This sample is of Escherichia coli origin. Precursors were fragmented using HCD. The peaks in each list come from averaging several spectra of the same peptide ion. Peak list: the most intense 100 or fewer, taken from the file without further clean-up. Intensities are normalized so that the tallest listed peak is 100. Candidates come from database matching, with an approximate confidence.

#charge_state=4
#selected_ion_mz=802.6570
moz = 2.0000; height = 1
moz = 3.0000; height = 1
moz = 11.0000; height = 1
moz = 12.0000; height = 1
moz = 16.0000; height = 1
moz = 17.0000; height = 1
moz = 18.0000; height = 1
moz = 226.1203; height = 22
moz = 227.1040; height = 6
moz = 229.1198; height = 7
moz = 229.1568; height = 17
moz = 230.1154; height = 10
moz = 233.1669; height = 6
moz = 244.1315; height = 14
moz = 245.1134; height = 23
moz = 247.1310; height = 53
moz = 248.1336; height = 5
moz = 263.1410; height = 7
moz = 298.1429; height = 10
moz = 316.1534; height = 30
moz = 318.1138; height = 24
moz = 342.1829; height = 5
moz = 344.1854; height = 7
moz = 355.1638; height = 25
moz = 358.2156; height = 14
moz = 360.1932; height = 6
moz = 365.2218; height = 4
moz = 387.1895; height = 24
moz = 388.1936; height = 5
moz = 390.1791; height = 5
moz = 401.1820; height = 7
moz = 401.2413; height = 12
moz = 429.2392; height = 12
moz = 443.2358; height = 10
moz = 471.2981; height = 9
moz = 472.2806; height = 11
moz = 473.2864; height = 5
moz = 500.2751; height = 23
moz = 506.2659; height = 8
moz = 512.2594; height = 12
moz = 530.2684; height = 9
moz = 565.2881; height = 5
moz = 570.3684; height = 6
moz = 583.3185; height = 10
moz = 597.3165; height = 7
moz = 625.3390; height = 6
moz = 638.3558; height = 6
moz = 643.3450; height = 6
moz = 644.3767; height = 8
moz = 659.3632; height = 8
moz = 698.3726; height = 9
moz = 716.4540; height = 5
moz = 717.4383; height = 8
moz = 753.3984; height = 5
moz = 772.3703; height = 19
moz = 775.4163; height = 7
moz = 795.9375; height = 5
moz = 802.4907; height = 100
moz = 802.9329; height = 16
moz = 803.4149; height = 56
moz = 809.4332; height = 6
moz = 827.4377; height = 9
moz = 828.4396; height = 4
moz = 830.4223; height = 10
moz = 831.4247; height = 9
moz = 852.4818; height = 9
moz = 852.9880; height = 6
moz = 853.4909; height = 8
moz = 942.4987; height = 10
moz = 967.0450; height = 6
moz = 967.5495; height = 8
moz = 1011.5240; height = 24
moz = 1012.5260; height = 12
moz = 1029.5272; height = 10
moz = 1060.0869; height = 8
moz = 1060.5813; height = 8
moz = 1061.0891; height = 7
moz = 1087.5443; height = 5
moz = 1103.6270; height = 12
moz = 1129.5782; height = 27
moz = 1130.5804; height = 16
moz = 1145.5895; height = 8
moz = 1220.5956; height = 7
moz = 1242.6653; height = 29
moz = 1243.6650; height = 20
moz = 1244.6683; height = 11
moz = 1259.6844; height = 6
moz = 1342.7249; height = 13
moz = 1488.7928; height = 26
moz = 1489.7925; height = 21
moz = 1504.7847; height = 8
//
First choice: LSDIAPTMLSLMGMEIPQEM[+15.9949]TGKPLFIVE
ID confidence: 0.70
Other candidates: LSDIAPTMLSLMGM[+15.9949]EIPQEMTGKPLFIVE (0.10); LSDIAPTMLSLM[+15.9949]GMEIPQEMTGKPLFIVE (0.10)
The fragments leave the site open.
Taxon: Escherichia coli
Interpreted peaks (best match): 229.1198: y2-H2O, 247.1310: y2, 248.1336: y2 isotope, 298.1429: b3-H2O, 316.1534: b3, 318.1138: int. GME, 355.1638: int. PQE, 358.2156: int. PLF, 387.1895: int. SDIA, 388.1936: int. SDIA isotope, 401.1820: int. APTM, 401.2413: a4, 429.2392: b4, 443.2358: int. PTML, 471.2981: int. PLFI, 472.2806: a5, 473.2864: a5 isotope, 500.2751: b5, 530.2684: int. PTMLS, 570.3684: int. PLFIV, 597.3165: b6, 643.3450: int. PTMLSL, 698.3726: b7, 717.4383: y6, 809.4332: y14++, 942.4987: b9, 1011.5240: b10-H2O, 1012.5260: b10-H2O isotope, 1029.5272: b10, 1504.7847: y13